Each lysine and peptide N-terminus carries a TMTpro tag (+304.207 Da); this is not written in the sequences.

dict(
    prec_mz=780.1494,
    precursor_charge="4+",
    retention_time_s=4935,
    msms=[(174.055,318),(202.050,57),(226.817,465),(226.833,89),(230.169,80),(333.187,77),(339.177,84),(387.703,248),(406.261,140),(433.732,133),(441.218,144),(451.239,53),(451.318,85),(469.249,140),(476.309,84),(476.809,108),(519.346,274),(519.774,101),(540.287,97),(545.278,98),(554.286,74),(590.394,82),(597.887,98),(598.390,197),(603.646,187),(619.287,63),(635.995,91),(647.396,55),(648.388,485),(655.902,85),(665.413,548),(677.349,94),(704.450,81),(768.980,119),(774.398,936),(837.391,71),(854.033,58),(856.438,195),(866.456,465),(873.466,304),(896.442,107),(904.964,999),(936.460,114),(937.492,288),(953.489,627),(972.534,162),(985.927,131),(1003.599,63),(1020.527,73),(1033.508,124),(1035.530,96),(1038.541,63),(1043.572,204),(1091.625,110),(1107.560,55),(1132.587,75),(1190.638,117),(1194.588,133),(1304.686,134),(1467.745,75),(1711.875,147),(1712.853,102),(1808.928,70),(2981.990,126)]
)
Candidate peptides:
1. TLEW[Dioxidation]ATSSPPPFYNFAVVPHVHER | 90%
Intensity explained: 62%; Bond coverage: 19 of 23; Order not shown by the fragments: P11-F12, H22-R24
Interpreted peaks:
| m/z | ion |
|---|---|
| 339.177 | y5++ |
| 387.703 | y6++ |
| 406.261 | b1 |
| 441.218 | y3 |
| 519.346 | b2 |
| 540.287 | y4 |
| 603.646 | y15+++ |
| 619.287 | internal-PPFYN |
| 635.995 | y16+++ |
| 648.388 | b3 |
| 677.349 | y5 |
| 774.398 | y6 |
| 856.438 | y14++ |
| 866.456 | b4 |
| 873.466 | y7 |
| 896.442 | y15-NH3++ |
| 904.964 | y15++ |
| 937.492 | b5 |
| 953.489 | y16++ |
| 972.534 | y8 |
| 1020.527 | b6-H2O |
| 1038.541 | b6 |
| 1043.572 | y9 |
| 1107.560 | b7-H2O |
| 1190.638 | y10 |
| 1194.588 | b8-H2O |
| 1304.686 | y11 |
| 1467.745 | y12 |
| 1711.875 | y14 |
| 1808.928 | y15 |

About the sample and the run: Digestion was done with trypsin. The measurements were made on Orbitrap Fusion Lumos.